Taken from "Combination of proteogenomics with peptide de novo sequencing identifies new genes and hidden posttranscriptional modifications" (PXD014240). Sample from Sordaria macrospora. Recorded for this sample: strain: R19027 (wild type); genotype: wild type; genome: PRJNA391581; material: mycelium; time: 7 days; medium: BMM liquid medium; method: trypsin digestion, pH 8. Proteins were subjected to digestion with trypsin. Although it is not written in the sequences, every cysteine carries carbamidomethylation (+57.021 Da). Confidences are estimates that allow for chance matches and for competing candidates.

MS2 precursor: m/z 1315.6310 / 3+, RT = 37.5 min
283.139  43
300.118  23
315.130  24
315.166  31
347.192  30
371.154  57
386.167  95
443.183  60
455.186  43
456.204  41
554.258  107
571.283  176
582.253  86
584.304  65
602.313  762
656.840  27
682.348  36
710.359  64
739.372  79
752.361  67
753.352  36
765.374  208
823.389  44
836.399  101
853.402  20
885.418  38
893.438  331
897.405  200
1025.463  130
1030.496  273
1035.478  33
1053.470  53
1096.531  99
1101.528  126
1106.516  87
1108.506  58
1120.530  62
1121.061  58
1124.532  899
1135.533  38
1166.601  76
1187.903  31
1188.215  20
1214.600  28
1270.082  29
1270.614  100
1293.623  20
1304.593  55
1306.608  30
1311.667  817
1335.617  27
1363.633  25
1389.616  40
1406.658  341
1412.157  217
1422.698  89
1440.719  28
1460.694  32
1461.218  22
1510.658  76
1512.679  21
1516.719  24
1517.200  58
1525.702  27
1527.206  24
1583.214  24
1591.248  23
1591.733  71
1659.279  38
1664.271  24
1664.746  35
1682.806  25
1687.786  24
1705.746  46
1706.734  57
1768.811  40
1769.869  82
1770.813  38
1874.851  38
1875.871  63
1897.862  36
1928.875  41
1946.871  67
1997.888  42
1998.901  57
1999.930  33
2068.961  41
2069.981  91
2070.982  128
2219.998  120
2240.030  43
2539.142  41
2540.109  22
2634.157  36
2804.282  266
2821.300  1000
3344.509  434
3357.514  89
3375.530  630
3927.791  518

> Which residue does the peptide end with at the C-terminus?
Lysine (K).

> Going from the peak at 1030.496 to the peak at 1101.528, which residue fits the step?
The spacing comes out at 71.032. That corresponds to alanine (A), residue mass 71.037.

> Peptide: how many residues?
Length: 40 residues.

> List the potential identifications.
AGQEGKPNDQVPGGAPSDAVATESNQQPIAHGAYPGTAEK, probability 0.99

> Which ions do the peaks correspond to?
347.19	y3
602.31	y6
765.37	y7
836.40	y8
893.44	y9
1030.50	y10
1101.53	y11
1214.60	y12
1311.67	y13
2069.98	y20
1035.48	y20^2+
1120.53	y22^2+
1270.08	y25^2+
2821.30	y29
1460.69	y30^2+
1687.79	y34^2+
386.17	b4
443.18	b5
571.28	b6
897.41	b9
1025.46	b10
1124.53	b11
1335.62	b14
1406.66	b15
752.36	b16^2+
1705.75	b18
853.40	b18^2+
1875.87	b20
2634.16	b27
1422.70	b29^2+
584.30	y6-H2O
2804.28	y29-NH3
3357.51	y34-NH3
554.26	b6-NH3
1106.52	b11-H2O
1389.62	b15-NH3
1928.88	b21-H2O
1096.53	a11
283.14	internal-PGGA
300.12	internal-PSD
315.13	internal-GQE
315.17	internal-EGK
371.15	internal-APSD
455.19	internal-PNDQ
456.20	internal-PGTAE
2070.98	y20 iso1